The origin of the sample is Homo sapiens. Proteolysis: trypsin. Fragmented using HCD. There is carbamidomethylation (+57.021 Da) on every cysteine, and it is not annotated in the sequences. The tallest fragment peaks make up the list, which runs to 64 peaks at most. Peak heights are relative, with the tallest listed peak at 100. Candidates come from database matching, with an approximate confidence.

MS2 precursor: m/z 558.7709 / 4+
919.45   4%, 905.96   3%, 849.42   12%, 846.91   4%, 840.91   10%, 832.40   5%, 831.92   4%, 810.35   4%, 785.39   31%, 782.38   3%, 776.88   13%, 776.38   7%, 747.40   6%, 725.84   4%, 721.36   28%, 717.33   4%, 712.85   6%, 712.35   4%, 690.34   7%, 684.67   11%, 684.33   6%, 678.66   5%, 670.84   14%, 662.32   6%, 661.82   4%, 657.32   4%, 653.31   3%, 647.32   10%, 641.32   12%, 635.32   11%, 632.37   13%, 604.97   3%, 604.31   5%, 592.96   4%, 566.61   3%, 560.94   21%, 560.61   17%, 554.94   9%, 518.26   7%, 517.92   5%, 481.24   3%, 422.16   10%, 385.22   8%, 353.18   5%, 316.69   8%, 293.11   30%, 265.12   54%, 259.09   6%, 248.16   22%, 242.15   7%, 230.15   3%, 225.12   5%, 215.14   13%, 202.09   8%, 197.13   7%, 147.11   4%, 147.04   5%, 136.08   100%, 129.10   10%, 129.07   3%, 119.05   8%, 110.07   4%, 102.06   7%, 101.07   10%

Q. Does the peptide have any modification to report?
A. Yes. The peptide carries the following: deamidation on N17.

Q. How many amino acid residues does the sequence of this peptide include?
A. Peptide length = 19 residues.

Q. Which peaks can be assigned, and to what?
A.
- 101.07: imm(Q)
- 102.06: imm(E)
- 110.07: imm(H)
- 129.07: internal AG
- 129.10: y1-H2O
- 136.08: imm(Y)
- 147.11: y1
- 230.15: y2-H2O
- 242.15: internal LQ
- 248.16: y2
- 259.09: internal EE
- 265.12: a2
- 293.11: b2
- 316.69: y5²⁺
- 385.22: internal DLR
- 422.16: b3
- 481.24: y13³⁺
- 566.61: y15³⁺
- 604.31: y16³⁺
- 632.37: y5
- 635.32: y11²⁺
- 647.32: y17³⁺
- 657.32: b11²⁺
- 670.84: y12²⁺
- 690.34: y18³⁺
- 712.35: y13-H2O²⁺
- 712.85: y13-NH3²⁺
- 721.36: y13²⁺
- 747.40: y6
- 776.38: y14-H2O²⁺
- 776.88: y14-NH3²⁺
- 785.39: y14²⁺
- 840.91: y15-NH3²⁺
- 849.42: y15²⁺
- 905.96: y16²⁺
- 919.45: y8

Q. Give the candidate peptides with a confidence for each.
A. YEELQQTAGRHGDDLRN[+0.9840]TK
How sure: 99%
Other candidates: -